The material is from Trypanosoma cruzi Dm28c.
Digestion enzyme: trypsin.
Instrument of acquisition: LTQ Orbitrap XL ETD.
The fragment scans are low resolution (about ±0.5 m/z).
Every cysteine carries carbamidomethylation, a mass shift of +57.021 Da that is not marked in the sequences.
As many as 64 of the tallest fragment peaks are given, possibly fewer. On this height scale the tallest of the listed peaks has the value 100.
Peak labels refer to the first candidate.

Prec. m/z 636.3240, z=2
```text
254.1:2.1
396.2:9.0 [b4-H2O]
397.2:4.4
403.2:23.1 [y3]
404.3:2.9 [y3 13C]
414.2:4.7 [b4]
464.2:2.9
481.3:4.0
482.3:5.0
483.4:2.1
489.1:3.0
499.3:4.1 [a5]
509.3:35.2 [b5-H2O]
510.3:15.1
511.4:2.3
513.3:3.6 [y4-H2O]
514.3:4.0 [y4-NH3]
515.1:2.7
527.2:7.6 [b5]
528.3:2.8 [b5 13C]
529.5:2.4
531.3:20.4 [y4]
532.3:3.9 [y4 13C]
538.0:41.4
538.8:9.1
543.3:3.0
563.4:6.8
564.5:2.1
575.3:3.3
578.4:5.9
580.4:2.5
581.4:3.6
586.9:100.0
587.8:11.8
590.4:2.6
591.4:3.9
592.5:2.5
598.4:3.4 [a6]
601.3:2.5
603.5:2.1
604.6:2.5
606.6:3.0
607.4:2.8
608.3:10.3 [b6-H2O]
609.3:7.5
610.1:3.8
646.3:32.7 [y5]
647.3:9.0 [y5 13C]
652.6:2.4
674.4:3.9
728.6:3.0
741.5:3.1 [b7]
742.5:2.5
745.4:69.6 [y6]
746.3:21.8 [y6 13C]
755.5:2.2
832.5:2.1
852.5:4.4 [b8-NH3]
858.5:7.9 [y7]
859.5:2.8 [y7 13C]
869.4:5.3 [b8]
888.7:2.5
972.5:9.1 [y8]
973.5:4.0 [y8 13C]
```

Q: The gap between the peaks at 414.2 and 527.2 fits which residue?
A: Between the peaks lies a gap of 113.0, matching leucine or isoleucine (L/I), for which the residue mass is 113.1.

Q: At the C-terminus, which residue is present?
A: Arginine, i.e. R.

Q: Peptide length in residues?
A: Peptide length = 11 residues.

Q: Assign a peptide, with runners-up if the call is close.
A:
- EGINIVDQPMR | almost certain

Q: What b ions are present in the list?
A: b4, b5, b7 and b8.

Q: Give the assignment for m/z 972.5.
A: m/z 972.5 is y8: the last 8 residues (NIVDQPMR), charge 1+.

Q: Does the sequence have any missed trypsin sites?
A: Missed cleavages: none.

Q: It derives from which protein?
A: NADH-cytochrome b5 reductase (TCDM_10092, V5B8B1), residues 82 to 92.